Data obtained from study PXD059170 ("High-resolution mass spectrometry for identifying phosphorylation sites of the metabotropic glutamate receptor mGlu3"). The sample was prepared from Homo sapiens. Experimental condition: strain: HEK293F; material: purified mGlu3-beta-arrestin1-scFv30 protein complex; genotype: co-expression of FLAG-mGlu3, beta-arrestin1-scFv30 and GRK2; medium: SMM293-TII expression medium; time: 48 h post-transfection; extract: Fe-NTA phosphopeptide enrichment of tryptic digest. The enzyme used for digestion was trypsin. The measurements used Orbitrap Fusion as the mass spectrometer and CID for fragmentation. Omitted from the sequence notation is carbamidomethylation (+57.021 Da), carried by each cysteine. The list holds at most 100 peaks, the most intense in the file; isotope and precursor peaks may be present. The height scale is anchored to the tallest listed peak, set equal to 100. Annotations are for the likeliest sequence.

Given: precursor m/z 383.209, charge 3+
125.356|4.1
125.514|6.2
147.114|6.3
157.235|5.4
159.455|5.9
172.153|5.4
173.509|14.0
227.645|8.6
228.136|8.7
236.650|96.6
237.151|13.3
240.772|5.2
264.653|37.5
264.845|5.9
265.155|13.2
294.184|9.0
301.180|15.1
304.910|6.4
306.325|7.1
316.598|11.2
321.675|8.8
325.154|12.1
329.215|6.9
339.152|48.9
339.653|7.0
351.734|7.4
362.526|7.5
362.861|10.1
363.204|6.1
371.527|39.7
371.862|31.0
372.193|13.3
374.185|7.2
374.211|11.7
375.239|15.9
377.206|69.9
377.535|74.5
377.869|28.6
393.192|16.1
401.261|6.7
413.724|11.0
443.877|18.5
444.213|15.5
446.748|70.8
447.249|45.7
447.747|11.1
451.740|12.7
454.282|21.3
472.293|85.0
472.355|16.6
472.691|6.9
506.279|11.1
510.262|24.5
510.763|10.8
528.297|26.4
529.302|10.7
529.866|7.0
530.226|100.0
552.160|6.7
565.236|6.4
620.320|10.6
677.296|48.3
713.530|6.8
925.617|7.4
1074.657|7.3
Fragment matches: 147.114 (y1); 294.184 (y2); 528.297 (y4); 264.653 (y4²⁺); 321.675 (y5²⁺); 446.748 (y7²⁺); 393.192 (b3); 506.279 (b4); 620.320 (b5); 228.136 (a2); 377.206 (precursor-H2O³⁺); 377.535 (precursor-NH3³⁺); 265.155 (y4²⁺ isotope); 377.869 (precursor-NH3³⁺ isotope); 447.249 (y7²⁺ isotope); 447.747 (y7²⁺ 2nd isotope); 529.302 (y4 isotope)
Suggested sequence: (fo)-NIHINPHFK
ID confidence: 75%
Observed mass: 1146.605 Da